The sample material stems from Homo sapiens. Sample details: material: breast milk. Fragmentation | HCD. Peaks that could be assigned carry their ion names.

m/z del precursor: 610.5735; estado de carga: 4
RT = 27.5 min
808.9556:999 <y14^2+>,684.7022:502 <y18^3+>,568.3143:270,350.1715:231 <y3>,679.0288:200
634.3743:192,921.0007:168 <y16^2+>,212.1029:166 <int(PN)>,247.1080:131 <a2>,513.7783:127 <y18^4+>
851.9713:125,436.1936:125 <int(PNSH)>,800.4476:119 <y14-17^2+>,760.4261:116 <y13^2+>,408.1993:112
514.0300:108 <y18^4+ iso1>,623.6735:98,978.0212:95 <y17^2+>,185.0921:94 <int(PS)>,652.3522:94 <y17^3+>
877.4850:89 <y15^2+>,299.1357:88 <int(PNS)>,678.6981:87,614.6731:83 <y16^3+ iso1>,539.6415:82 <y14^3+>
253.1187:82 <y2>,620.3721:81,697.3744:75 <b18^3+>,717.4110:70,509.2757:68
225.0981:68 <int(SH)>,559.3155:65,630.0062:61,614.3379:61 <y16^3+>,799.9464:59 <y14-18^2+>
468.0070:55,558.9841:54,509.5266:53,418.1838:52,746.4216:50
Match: [-17.0265]-QYLPNSHPPTVVRRPNLHPSF
Chance of being right: 90%
Calculated monoisotopic mass: 2438.2607 Da | Mass error: +1.7 ppm | Intensity explained: 69% | Protein's organism: Homo sapiens | Observed mass: 2438.265 Da